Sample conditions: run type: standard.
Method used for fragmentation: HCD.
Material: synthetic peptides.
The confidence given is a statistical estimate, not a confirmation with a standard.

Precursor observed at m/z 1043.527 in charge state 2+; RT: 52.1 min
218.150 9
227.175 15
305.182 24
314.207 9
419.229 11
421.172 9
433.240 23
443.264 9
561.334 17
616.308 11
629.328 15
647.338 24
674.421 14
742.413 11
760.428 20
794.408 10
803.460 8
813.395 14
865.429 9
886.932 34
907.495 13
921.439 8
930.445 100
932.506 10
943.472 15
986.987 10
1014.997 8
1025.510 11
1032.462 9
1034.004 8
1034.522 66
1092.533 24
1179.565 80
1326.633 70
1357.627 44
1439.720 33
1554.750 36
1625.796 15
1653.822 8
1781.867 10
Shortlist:
  LLSFADLFSC[Carbamidomethyl]EELKQSAK | very strong, 99%
Monoisotopic mass: 2085.0452 Da
Share of listed intensity explained: 86%
Cleavages seen: 16 of 17
Order taken from the database: A17-K18
What each peak is: 218.150 is y2, 305.182 is y3, 433.240 is y4, 561.334 is y5, 674.421 is y6, 803.460 is y7, 932.506 is y8, 1092.533 is y9, 1179.565 is y10, 1326.633 is y11, 1439.720 is y12, 1554.750 is y13, 1625.796 is y14, 813.395 is y14^2, 886.932 is y15^2, 930.445 is y16^2, 986.987 is y17^2, 227.175 is b2, 314.207 is b3, 647.338 is b6, 760.428 is b7, 907.495 is b8, 1653.822 is b14, 1781.867 is b15, 921.439 is y16-18^2, 443.264 is b4-18, 629.328 is b6-18, 742.413 is b7-18, 1034.522 is parent-18^2, 419.229 is int(LSFA), 421.172 is int(SFAD)